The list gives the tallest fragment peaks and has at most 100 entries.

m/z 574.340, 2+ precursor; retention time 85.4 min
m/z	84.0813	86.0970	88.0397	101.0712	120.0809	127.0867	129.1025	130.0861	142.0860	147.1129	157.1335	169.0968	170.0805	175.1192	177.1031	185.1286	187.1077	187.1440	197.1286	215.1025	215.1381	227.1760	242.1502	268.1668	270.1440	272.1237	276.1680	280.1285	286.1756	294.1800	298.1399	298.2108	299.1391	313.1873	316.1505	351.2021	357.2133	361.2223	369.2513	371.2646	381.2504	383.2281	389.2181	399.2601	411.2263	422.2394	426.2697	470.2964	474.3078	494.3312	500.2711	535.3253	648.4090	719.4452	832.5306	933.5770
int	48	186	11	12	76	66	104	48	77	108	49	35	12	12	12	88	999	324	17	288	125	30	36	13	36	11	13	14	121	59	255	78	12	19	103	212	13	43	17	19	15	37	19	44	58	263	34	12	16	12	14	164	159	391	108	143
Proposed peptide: DVTLAILAGFK (confidence 99%)
PTMs: none | Elemental formula: C54H90N12O15 | Calculated mass: 1146.6649 Da | Bonds covered: 9 of 10 | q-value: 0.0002 | Observed mass: 1146.665 Da
Peak annotations: a(2) (187.1077) | y(7) (719.4452) | int TL-CO (187.1440) | b(2) (215.1025) | y(4) (422.2394) | b(3)-H2O (298.1399) | y(3) (351.2021) | imm(L/I) (86.0970) | y(5) (535.3253) | y(6) (648.4090) | y(9) (933.5770) | int TL (215.1381) | int TLA (286.1756) | y(8) (832.5306) | y(1) (147.1129) | y(1)-H2O (129.1025) | b(3) (316.1505) | int LA (185.1286) | int LAI (298.2108) | imm(F) (120.0809) | y(2) (294.1800) | b(4)-H2O (411.2263) | int LA-CO (157.1335) | imm(K-NH3) (84.0813) | y(1)-NH3 (130.0861) | int TLAI (399.2601) | int LAG (242.1502) | int IL (227.1760) | int LAGF (389.2181) | int TL-H2O (197.1286) | int AILA (369.2513) | b(5) (500.2711) | y(5) 2+ (268.1668) | a(1) (88.0397)

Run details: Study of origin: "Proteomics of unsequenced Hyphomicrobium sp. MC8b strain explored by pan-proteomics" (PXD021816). Species of origin: Hyphomicrobium sp. MC8b. Sample conditions: strain: MC8b; material: cells; medium: mineral minimal medium; time: exponential phase; genome: PRJEB40967. Proteins were cut into peptides with trypsin. Measurements were performed with Q Exactive HF as the instrument.